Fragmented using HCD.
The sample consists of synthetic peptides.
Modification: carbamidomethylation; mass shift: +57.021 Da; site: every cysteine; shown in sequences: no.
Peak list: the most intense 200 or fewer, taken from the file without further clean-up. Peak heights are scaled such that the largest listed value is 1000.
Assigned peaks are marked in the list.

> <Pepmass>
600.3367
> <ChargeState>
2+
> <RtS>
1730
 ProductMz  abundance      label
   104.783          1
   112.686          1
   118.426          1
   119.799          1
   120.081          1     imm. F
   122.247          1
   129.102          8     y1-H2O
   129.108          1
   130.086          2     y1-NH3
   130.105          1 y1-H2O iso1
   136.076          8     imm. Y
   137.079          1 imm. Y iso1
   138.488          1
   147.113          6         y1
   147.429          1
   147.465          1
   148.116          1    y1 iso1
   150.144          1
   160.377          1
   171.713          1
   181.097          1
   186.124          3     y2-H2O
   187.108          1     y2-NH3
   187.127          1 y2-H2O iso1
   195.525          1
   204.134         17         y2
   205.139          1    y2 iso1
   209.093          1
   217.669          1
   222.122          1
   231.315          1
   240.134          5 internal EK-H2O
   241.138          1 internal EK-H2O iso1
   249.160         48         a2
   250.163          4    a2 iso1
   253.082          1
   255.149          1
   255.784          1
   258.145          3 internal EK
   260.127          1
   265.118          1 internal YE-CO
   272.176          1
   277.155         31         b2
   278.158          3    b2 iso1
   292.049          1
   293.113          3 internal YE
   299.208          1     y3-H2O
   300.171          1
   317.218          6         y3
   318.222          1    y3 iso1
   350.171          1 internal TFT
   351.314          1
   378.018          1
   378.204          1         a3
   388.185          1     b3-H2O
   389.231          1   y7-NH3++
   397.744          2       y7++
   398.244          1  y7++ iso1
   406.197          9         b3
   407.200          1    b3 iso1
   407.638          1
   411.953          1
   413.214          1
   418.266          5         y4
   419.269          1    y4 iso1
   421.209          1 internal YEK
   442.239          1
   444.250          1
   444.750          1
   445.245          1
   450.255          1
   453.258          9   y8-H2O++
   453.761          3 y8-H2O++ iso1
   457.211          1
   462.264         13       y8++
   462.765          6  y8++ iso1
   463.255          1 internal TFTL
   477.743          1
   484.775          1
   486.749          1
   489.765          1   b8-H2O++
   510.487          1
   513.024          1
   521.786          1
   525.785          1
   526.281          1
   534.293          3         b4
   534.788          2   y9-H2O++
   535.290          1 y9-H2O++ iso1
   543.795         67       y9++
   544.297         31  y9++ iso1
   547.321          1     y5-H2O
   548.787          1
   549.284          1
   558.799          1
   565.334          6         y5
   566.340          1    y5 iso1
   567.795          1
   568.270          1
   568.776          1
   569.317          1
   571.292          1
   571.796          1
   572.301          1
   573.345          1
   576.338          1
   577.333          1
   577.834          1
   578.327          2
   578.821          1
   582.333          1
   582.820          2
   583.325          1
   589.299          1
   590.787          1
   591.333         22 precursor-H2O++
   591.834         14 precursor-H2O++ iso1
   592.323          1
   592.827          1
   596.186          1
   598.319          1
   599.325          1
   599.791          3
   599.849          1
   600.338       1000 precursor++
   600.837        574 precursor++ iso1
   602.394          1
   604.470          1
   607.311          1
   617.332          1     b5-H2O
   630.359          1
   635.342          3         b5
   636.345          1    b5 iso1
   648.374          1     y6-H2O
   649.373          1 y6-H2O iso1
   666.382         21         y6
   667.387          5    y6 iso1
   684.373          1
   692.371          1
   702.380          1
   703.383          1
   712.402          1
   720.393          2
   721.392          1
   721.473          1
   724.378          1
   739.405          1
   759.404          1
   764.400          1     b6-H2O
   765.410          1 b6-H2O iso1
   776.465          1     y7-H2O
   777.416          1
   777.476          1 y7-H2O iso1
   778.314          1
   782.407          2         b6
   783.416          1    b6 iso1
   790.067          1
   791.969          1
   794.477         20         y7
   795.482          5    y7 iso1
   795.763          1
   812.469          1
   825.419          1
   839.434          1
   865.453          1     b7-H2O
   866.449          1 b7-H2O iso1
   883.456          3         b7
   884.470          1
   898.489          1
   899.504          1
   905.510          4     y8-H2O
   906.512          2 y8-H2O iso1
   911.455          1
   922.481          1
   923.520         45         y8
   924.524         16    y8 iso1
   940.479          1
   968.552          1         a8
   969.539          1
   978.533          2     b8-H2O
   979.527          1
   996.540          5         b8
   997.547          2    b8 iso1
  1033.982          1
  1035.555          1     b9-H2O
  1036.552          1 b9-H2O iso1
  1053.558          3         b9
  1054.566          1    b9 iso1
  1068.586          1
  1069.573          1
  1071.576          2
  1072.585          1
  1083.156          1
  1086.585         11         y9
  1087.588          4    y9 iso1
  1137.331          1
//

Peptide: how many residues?
Residues: 10.

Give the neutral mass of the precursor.
A neutral mass of 1198.659 Da follows from (m/z − 1.00728) × 2.

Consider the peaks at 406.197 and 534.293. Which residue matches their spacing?
The observed gap, 128.096, agrees with the residue mass of lysine (K), 128.095.

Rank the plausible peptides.
IYEKTFTLGK
Reliability: 0.99

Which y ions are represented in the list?
y1, y2, y3, y4, y5, y6, y7, y8 and y9.

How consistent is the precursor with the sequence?
With a calculated m/z of 600.3372, the error comes to -0.8 ppm.

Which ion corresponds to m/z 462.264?
m/z 462.264 is due to y8++, that is, the last 8 residues (EKTFTLGK), charge 2+.